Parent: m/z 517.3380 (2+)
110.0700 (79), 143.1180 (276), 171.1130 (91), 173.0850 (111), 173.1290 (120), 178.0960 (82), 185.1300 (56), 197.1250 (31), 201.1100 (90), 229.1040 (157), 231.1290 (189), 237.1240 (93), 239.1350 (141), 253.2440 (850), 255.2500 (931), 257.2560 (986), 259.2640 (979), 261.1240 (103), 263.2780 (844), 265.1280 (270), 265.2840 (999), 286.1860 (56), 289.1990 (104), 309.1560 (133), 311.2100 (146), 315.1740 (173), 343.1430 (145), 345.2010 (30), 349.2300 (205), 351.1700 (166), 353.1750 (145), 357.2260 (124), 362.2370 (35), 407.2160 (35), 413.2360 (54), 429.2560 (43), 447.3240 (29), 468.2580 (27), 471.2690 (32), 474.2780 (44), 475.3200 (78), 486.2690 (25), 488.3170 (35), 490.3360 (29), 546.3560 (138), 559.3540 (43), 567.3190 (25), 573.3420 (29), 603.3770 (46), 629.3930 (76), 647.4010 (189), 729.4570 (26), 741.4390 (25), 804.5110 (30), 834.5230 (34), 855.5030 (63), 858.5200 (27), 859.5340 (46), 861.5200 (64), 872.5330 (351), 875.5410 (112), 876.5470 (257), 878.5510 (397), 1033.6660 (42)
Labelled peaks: b1 362.24, a2 447.32, b2 475.32, y4 488.32, b3 546.36, y5 559.35, b4-H2O 629.39, b4 647.40, precursor 1033.67
Shortlist:
1. [+304.2071]-GLATVIR | 0.90
Molecular formula: C40[13C]7H85N11[15N]2O12 | Calculated mass: 1032.6616 Da | Precursor error: -0.2 ppm | Intensity explained: 6% | Bonds covered: 4 of 6 | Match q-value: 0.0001

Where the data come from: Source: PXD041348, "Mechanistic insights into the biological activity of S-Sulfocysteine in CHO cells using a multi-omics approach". The origin of the sample is Cricetulus griseus. Experimental condition: run type: fraction series; strain: CHO-K1 GS; material: cells; extract: tryptic peptides, high pH reversed-phase fraction; fraction: fraction 4. Protease for the digest: trypsin. The spectra were recorded on timsTOF Pro.